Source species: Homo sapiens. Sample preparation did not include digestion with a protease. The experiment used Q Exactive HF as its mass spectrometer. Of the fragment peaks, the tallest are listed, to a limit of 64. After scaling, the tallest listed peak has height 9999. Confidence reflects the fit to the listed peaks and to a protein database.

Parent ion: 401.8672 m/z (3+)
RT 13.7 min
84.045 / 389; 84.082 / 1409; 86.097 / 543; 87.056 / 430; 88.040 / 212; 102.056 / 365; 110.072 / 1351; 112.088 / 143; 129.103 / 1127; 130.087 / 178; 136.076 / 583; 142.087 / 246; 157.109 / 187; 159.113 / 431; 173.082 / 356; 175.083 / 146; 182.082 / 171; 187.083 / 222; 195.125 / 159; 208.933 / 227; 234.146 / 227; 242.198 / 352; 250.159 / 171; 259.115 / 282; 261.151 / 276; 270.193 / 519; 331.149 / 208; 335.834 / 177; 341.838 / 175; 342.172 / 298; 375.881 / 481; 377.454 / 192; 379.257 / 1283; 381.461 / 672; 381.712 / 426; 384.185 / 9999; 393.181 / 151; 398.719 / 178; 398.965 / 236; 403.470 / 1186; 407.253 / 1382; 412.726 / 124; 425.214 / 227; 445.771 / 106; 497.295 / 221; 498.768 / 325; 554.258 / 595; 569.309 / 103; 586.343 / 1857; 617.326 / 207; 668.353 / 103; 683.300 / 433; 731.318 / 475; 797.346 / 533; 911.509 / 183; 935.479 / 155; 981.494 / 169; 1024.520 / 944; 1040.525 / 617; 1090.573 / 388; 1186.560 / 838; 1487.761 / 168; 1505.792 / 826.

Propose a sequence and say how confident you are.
{"RIHNEERSY": "99%"}

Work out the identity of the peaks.
- y1, 182.082
- y3, 425.214
- y4, 554.258
- y5, 683.300
- y6, 797.346
- b2, 270.193
- b3, 407.253
- b4 2+, 261.151
- b7, 935.479
- b3-H2O 2+, 195.125
- a2, 242.198
- a3, 379.257
- immonium E-H2O, 84.045
- immonium L/I, 86.097
- immonium N, 87.056
- immonium E, 102.056
- immonium H, 110.072
- immonium R-NH3, 112.088
- immonium Y, 136.076